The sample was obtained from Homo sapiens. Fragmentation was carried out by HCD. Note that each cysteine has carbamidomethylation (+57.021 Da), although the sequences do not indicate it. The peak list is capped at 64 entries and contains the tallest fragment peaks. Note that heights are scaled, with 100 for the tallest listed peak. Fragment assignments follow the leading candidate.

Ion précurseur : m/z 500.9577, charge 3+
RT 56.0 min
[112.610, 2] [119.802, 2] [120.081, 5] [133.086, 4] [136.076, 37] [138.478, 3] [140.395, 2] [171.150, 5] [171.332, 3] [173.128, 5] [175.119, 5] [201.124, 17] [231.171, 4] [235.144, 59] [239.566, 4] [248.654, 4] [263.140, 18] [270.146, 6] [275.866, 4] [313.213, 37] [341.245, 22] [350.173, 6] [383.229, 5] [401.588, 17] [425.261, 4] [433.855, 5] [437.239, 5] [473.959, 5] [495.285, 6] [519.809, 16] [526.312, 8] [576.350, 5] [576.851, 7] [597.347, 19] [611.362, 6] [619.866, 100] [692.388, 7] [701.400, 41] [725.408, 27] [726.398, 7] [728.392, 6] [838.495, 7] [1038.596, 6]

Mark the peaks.
y(11)++ 619.87 | a(2) 235.14 | y(12)++ 701.40 | imm. Y 136.08 | y(6) 725.41 | y(5) 597.35 | b(2) 263.14 | internal SL 201.12 | y(9)++ 519.81 | y(4) 526.31 | y(7) 838.50 | y(12)-H2O++ 692.39 | b(3) 350.17 | precursor-NH3+++ 495.29 | internal SL-CO 173.13 | y(10)++ 576.35 | y(1) 175.12 | y(3) 425.26

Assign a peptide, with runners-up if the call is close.
VYSLSLLQATLHR
Est. probability: 0.99

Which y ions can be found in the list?
y1, y3, y4, y5, y6, y7, y9, y10, y11 and y12.

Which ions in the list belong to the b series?
b2 and b3.

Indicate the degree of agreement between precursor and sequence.
Using the theoretical m/z of 500.9559, one obtains an error of +3.5 ppm.